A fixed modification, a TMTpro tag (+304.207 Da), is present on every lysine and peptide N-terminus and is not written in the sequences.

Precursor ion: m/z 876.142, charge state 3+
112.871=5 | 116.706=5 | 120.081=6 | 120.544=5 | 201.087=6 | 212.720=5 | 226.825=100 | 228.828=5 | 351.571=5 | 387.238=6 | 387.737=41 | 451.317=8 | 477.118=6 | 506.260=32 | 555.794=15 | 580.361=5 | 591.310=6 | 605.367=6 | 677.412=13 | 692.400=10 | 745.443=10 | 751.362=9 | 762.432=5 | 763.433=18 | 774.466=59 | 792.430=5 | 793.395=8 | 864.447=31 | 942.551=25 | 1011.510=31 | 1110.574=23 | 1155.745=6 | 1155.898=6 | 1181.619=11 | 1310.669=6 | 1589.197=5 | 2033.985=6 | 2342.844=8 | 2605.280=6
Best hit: MGEEIFVAEQFVPAPPEK [99%]
Chemical formula: C109[13C]14H190N22[15N]4O34S | Theoretical neutral mass: 2625.4010 Da | Share of listed intensity explained: 48% | Cleavages seen: 11 of 17 | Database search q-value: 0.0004 | Source protein: Cell division inhibitor SULA (sulA, Q6ML18) | Species: Bdellovibrio bacteriovorus | Precursor neutral mass: 2625.404 Da
Fragment matches: 451.317 y1, 580.361 y2, 677.412 y3, 774.466 y4, 387.737 y4^2, 942.551 y6, 751.362 b4, 864.447 b5, 1011.510 b6, 1110.574 b7, 1181.619 b8, 1310.669 b9, 201.087 internal-AE, 120.081 F immonium

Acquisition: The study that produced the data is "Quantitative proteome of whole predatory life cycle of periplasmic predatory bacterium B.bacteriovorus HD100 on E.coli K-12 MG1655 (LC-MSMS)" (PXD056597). Sample origin: Bdellovibrio bacteriovorus HD100. Protein digestion was performed with trypsin. MS used: Orbitrap Fusion Lumos.